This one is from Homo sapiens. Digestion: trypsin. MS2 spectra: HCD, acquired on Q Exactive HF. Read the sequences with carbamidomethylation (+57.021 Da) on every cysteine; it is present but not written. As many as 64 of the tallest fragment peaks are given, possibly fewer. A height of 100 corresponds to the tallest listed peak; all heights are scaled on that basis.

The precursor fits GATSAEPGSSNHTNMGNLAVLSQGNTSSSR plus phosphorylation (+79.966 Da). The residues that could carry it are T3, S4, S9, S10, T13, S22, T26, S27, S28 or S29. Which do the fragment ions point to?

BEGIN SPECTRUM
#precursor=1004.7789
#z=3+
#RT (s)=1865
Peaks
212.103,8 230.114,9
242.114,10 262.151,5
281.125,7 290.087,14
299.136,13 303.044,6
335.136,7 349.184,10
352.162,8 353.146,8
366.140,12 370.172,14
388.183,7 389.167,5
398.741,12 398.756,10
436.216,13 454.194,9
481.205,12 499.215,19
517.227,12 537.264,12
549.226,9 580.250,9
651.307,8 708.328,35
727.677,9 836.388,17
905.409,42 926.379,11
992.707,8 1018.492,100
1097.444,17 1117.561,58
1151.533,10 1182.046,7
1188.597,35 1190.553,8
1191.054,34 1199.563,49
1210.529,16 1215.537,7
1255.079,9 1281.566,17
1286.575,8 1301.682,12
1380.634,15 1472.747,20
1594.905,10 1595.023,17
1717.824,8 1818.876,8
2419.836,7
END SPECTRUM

Site = S22; peptide = GATSAEPGSSNHTNMGNLAVLS(+79.97)QGNTSSSR. The site that agrees with y5 at 537.264, y7 at 708.328 and y8 at 836.388 is S22 and not T26. The signal assigned to y4 at 436.216, y7 at 708.328 and y8 at 836.388 is compatible with S22 and not with S27. A modification at S22 accounts for y4 at 436.216, y7 at 708.328 and y8 at 836.388, whereas one at S28 does not.

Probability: 0.99
Peak labels: {"1018.492": "y10-H3PO4", "1117.561": "y11-H3PO4", "1199.563": "y24-H3PO4++", "905.409": "y9-H3PO4", "1188.597": "y12-H3PO4", "708.328": "y7", "1472.747": "y15-H3PO4", "499.215": "b6-H2O", "836.388": "y8", "370.172": "b5-H2O", "436.216": "y4", "299.136": "b4-H2O", "537.264": "y5", "1301.682": "y13-H3PO4", "517.227": "b6", "242.114": "int(PGS)", "349.184": "y3", "580.250": "int(PGSSNH)", "230.114": "b3", "1818.876": "y18-H3PO4", "1286.575": "y12", "651.307": "y6", "212.103": "b3-H2O", "1717.824": "y17-H3PO4", "388.183": "b5", "1215.537": "y11", "262.151": "y2", "389.167": "int(TSAE)"}